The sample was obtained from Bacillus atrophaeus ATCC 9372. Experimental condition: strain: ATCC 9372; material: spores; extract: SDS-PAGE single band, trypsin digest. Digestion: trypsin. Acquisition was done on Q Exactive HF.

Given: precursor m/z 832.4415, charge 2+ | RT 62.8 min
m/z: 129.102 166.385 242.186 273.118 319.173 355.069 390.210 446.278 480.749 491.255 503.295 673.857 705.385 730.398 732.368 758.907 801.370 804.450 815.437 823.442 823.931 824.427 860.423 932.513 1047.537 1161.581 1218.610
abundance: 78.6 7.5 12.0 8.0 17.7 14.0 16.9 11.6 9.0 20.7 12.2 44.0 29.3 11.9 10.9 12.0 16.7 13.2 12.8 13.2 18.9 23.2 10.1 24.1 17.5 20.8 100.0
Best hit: FGLKGNDQVTLTASGR - almost certain
Formula: C71H118N22O24; Calculated monoisotopic mass: 1662.8689 Da; Matched intensity: 75%; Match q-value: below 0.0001; Protein match: Bifunctional cytochrome P450/NADPH--P450 reductase (BATR1942_01195, A0ABN3Z921); Protein's organism: Bacillus atrophaeus; Neutral mass: 1662.868 Da; Residues whose order the peaks leave open: T10-L11, S14-R16
Explained peaks: 242.186 = internal LK | 319.173 = y3 | 390.210 = y4 | 446.278 = b4 | 491.255 = y5 | 503.295 = b5 | 673.857 = y13^2 | 705.385 = y7 | 730.398 = y14^2 | 732.368 = b7 | 758.907 = y15^2 | 804.450 = y8 | 823.442 = prec-H2O^2 | 823.931 = prec-NH3^2 | 824.427 = prec-NH3^2 iso1 | 860.423 = b8 | 932.513 = y9 | 1047.537 = y10 | 1161.581 = y11 | 1218.610 = y12